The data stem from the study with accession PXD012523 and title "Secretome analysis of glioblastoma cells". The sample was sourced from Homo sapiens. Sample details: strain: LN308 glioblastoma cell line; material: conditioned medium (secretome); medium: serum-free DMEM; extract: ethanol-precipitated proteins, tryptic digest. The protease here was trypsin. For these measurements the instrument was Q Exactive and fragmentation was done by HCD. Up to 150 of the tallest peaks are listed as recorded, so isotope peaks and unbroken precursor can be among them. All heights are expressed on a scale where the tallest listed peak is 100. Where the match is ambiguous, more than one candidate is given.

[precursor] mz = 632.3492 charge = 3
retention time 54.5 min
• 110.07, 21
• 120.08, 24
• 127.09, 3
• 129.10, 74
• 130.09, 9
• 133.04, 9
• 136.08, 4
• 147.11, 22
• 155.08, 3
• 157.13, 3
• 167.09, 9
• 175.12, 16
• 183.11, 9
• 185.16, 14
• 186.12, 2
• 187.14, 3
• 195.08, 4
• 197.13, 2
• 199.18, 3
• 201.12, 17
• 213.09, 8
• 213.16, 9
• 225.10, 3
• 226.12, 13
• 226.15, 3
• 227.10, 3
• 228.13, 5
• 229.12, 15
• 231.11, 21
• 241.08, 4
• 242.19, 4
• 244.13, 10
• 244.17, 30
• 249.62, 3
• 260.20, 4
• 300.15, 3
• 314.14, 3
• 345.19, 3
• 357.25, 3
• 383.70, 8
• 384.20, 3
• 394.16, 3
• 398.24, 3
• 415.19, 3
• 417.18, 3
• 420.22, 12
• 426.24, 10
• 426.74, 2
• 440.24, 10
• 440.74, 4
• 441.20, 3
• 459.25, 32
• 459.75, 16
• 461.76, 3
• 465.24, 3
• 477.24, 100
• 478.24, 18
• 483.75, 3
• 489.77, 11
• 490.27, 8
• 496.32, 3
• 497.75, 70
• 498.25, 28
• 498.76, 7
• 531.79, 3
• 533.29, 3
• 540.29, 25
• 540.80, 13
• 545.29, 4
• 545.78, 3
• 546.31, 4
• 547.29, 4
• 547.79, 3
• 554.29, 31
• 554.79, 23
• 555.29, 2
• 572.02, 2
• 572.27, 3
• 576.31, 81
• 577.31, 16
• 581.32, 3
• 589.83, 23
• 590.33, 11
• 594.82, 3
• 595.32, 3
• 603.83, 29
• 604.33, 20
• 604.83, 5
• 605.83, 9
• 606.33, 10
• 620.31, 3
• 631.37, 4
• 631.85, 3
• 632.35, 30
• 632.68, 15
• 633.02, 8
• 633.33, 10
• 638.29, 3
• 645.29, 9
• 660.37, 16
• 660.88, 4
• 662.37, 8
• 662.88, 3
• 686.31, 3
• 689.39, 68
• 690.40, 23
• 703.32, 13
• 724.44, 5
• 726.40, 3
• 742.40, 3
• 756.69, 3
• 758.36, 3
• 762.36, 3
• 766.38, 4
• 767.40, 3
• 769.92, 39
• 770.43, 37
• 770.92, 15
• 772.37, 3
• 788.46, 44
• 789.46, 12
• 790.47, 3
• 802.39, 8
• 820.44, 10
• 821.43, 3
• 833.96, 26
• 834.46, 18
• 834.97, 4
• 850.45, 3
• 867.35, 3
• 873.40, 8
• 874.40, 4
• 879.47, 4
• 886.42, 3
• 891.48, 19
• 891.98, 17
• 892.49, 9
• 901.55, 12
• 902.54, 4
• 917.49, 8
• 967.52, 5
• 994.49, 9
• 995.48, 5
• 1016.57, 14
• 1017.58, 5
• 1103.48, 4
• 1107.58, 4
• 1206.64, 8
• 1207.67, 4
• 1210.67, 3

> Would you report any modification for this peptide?
Yes. Modification list: carbamidomethylation on H7.

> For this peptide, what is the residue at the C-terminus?
That is arginine (R).

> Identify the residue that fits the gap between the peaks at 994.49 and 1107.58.
Observed difference: 113.09. Matching residue: leucine or isoleucine (L/I). Residue mass: 113.08.

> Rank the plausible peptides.
LDKSQIH(cam)DIVLVGGSTR
Confidence: 0.90

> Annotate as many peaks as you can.
477.24 [y5] | 576.31 [y6] | 497.75 [b8^2+] | 689.39 [y7] | 788.46 [y8] | 769.92 [y14^2+] | 770.43 [y14^2+ isotope] | 554.29 [b9^2+] | 632.35 [parent^3+] | 603.83 [b10^2+] | 498.25 [b8^2+ isotope] | 833.96 [y15^2+] | 690.40 [y7 isotope] | 554.79 [b9^2+ isotope] | 110.07 [H immonium] | 604.33 [b10^2+ isotope] | 891.48 [y16^2+] | 834.46 [y15^2+ isotope] | 478.24 [y5 isotope] | 201.12 [a2] | 891.98 [y16^2+ isotope] | 175.12 [y1] | 577.31 [y6 isotope] | 660.37 [b11^2+] | 632.68 [parent^3+ isotope] | 229.12 [b2] | 1016.57 [y10] | 185.16 [int. IV-CO] | 420.22 [y4] | 789.46 [y8 isotope] | 901.55 [y9] | 440.24 [b7^2+] | 606.33 [y11^2+ isotope] | 244.13 [int. DK] | 605.83 [y11^2+] | 213.16 [int. IV] | 994.49 [b8] | 892.49 [y16^2+ 2nd isotope] | 633.02 [parent^3+ 2nd isotope] | 662.37 [y12^2+] | 1206.64 [b10] | 498.76 [b8^2+ 2nd isotope] | 604.83 [b10^2+ 2nd isotope] | 1017.58 [y10 isotope] | 1107.58 [b9] | 660.88 [b11^2+ isotope] | 545.29 [b9-H2O^2+] | 440.74 [b7^2+ isotope] | 902.54 [y9 isotope] | 879.47 [b7] | 1210.67 [y11] | 595.32 [b10-H2O^2+ isotope] | 726.40 [y13^2+] | 594.82 [b10-H2O^2+] | 345.19 [y3-H2O] | 545.78 [b9-NH3^2+] | 790.47 [y8 2nd isotope] | 555.29 [b9^2+ 2nd isotope]